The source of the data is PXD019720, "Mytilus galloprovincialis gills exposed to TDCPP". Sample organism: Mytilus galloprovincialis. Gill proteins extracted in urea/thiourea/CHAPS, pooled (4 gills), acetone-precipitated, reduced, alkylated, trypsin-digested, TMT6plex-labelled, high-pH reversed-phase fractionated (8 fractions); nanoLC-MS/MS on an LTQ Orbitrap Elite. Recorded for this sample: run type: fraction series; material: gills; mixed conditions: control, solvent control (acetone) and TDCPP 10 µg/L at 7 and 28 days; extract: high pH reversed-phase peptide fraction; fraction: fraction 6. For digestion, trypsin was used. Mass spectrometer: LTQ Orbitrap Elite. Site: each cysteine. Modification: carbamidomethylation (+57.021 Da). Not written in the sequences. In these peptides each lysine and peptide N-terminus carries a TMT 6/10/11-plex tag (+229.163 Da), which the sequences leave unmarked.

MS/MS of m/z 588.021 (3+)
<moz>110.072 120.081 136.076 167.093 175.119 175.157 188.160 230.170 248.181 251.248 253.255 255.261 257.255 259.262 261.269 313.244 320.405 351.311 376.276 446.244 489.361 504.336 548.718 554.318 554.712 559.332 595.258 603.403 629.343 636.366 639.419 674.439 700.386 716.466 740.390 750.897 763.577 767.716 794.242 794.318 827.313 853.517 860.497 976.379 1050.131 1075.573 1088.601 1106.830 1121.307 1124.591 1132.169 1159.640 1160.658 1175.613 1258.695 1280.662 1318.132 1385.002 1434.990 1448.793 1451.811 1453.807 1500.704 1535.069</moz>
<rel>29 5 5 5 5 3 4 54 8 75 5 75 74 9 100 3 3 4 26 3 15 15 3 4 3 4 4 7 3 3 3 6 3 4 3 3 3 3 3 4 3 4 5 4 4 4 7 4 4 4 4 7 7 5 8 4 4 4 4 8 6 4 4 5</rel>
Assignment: KEWGEAVQK
Probability: 0.90
Modifications: only the fixed ones | Formula: C72[13C]12H135N16[15N]3O21 | Calculated mass: 1761.0394 Da | Matched intensity: 20% | Bonds covered: 7 of 8 | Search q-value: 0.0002 | Taxon: Mytilus galloprovincialis | Measured neutral mass: 1761.041 Da | Stretches of unproven order: G4-E5
Fragment assignments:
* 376.276 = y1
* 504.336 = y2
* 603.403 = y3
* 674.439 = y4
* 860.497 = y6
* 1175.613 = y8
* 716.466 = b2
* 1088.601 = b5
* 1159.640 = b6
* 1258.695 = b7
* 230.170 = whole tag